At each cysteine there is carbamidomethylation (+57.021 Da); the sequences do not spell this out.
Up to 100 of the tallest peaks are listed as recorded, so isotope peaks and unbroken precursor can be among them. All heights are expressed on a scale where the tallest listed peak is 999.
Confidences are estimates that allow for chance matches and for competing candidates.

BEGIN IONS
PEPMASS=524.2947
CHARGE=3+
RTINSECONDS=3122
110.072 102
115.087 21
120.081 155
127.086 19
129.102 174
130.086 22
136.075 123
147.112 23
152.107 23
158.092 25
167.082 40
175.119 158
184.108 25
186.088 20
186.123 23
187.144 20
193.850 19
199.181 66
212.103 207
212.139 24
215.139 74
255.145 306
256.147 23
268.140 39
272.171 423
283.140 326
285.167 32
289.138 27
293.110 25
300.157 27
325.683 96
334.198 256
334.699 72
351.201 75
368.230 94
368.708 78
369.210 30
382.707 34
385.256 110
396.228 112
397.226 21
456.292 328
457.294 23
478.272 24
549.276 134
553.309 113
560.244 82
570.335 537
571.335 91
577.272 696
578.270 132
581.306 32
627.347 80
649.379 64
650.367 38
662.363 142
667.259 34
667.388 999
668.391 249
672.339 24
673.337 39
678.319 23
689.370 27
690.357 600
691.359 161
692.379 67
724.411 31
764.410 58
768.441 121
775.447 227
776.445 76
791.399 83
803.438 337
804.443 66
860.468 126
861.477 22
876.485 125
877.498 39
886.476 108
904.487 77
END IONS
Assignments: 175.119 (y1 +R), 272.171 (y2 +P), 385.256 (y3 +I), 456.292 (y4 +A), 570.335 (y5 +N), 667.388 (y6 +P), 334.198 (y6^2), 768.441 (y7 +T), 285.167 (b2 +QR), 577.272 (b4 +YE), 289.138 (b4^2), 690.357 (b5 +I), 803.438 (b6 +L), 904.487 (b7 +T), 158.092 (y1-NH3), 255.145 (y2-NH3), 368.230 (y3-NH3), 553.309 (y5-NH3), 325.683 (y6-NH3^2), 268.140 (b2-NH3), 560.244 (b4-NH3), 886.476 (b7-H2O), 549.276 (a4), 662.363 (a5), 775.447 (a6), 184.108 (int(PN-CO)), 186.088 (int(NA)), 187.144 (int(LT-CO)), 212.103 (int(PN)), 215.139 (int(LT)), 283.140 (int(PNA)), 136.075 (Y immonium), 256.147 (y2-NH3 M+1), 334.699 (y6^2 M+1), 457.294 (y4 M+1), 571.335 (y5 M+1), 578.270 (b4 M+1), 668.391 (y6 M+1), 691.359 (b5 M+1), 776.445 (a6 M+1), 804.443 (b6 M+1)
Likeliest peptide: QRYEILTPNAIPR - 99%
Mods: none
Calculated monoisotopic mass: 1569.8627 Da
Precursor mass error: -0.3 ppm
Share of listed intensity explained: 79%
Organism: Dreissena polymorpha
Precursor neutral mass: 1569.862 Da
Stretches of unproven order: Q1-R2, Y3-E4

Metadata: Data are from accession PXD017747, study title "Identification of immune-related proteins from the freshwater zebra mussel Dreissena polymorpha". Organism: Dreissena polymorpha. The protease here was trypsin. MS/MS acquired on Q Exactive HF.